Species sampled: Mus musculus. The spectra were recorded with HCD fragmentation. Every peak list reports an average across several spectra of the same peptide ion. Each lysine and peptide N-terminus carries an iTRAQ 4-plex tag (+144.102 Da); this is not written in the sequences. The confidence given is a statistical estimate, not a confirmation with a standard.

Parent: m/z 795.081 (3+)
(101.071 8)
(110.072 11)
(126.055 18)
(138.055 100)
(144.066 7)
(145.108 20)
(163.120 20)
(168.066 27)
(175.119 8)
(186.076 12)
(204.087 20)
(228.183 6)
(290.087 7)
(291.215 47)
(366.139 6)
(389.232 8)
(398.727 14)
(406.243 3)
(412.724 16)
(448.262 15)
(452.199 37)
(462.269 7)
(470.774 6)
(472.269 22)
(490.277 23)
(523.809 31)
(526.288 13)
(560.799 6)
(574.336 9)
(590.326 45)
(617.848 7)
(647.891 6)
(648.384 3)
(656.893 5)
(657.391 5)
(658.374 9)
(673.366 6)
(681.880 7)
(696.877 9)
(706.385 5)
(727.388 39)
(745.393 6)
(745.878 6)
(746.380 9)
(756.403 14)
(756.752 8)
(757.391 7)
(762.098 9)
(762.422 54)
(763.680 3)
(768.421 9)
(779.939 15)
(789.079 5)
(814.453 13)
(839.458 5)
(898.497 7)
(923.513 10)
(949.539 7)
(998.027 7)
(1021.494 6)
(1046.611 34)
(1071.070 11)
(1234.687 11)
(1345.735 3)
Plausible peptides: {"PFTPAS[Phospho]PVQSTPSKPSDK": 0.99}
Theoretical neutral mass: 2382.2198 Da
Share of listed intensity explained: 49%
Backbone bonds with an ion: 11 of 17
Protein match: Calpastatin (Cast, P51125)
Residues: 214-231
Ions assigned: immonium Q at 101.071, whole tag at 145.108, y1 at 291.215, b2 at 389.232, y2 at 406.243, b3-H2O at 472.269, b3 at 490.277, y7 2+ at 523.809, y8 2+ at 574.336, y4 at 590.326, y9 2+ at 617.848, b5 at 658.374, y10-NH3 2+ at 673.366, y10 2+ at 681.880, b6-H3PO4 at 727.388, int. PSKPSD at 756.403, precursor-H3PO4 3+ at 762.422, y12 2+ at 779.939, precursor-H2O 3+ at 789.079, y13-H3PO4 2+ at 814.453, y15-H3PO4 2+ at 898.497, b8-H3PO4 at 923.513, b8 at 1021.494, y7 at 1046.611, y9 at 1234.687, y10-NH3 at 1345.735